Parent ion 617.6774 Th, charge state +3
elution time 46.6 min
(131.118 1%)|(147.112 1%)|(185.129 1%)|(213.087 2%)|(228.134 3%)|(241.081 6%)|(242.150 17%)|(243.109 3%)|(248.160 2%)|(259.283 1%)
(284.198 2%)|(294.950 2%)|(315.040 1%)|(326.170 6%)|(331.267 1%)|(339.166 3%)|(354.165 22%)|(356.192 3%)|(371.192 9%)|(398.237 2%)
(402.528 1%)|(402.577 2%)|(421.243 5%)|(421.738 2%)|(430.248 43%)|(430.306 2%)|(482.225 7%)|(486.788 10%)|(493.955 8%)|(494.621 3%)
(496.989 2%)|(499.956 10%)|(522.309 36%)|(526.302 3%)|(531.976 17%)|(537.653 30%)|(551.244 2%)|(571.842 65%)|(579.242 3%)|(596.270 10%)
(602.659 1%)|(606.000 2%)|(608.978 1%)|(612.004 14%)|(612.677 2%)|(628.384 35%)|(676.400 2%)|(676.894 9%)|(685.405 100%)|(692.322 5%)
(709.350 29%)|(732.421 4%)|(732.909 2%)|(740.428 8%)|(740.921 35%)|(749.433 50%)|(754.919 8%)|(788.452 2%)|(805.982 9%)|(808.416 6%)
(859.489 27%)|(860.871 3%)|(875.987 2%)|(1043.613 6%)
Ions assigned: 147.11 y1, 248.16 y2, 859.49 y7, 430.25 y7^2+, 486.79 y8^2+, 1043.61 y9, 522.31 y9^2+, 571.84 y10^2+, 628.38 y11^2+, 685.41 y12^2+, 749.43 y13^2+, 499.96 y13^3+, 805.98 y14^2+, 537.65 y14^3+, 241.08 b2, 354.17 b3, 482.23 b4, 596.27 b5, 709.35 b6, 808.42 b7, 421.24 y7-H2O^2+, 421.74 y7-NH3^2+, 676.40 y12-H2O^2+, 676.89 y12-NH3^2+, 740.43 y13-H2O^2+, 740.92 y13-NH3^2+, 579.24 b5-NH3, 692.32 b6-NH3, 213.09 a2, 326.17 a3, 612.00 p-NH3^3+, 185.13 internal AI, 228.13 internal NL, 242.15 internal LQ, 243.11 internal QN, 284.20 internal LVA, 356.19 internal LQN, 371.19 internal ELQ, 398.24 internal NLVA
Candidates:
1) [Gln->pyro-Glu]-QELQNLVAIPEKEKTK	very strong, 99%
PTMs: cyclisation to pyroglutamate on the N-terminus
Formula: C82H139N21O27
Error: -2.5 ppm
Explained intensity: 89%
Protein: bMERB domain-containing protein 1 (BMERB1, Q96MC5)
Order not fixed by the main ion series: Q1-E2, P10-K14

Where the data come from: The biological material was derived from Homo sapiens. The digest was prepared with trypsin. Ion dissociation was performed by HCD.